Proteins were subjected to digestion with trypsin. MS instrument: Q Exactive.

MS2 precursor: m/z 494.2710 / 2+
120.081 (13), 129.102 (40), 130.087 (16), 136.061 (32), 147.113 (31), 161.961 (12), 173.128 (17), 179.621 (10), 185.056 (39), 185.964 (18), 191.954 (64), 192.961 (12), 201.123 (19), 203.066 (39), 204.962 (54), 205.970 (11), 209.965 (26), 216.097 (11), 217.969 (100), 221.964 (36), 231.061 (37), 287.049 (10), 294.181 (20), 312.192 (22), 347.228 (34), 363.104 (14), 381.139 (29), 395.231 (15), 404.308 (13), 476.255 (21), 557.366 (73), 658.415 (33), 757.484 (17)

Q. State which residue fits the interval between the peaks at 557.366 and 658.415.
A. The difference is 101.049, which corresponds to threonine (T), residue mass 101.048.

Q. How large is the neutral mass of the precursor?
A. Take the m/z, subtract 1.00728, multiply what remains by 2, and you get 986.527 Da.

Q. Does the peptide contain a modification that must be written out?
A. No reportable modification.

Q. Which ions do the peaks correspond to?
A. 147.113 = y1, 347.228 = y3, 557.366 = y5, 658.415 = y6, 757.484 = y7, 231.061 = b2, 129.102 = y1-H2O, 130.087 = y1-NH3, 203.066 = a2, 294.181 = int(TPI-H2O), 312.192 = int(TPI)

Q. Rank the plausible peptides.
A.
#1 DDVTPITVK [99%]

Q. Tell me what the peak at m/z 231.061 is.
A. Peak m/z 231.061 -> b2: the first 2 residues (DD), charge 1+.

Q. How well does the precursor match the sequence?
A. Theoretical m/z 494.2715; mass error -1.0 ppm.

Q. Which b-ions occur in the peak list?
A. b2.

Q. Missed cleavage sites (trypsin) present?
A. The peptide contains none.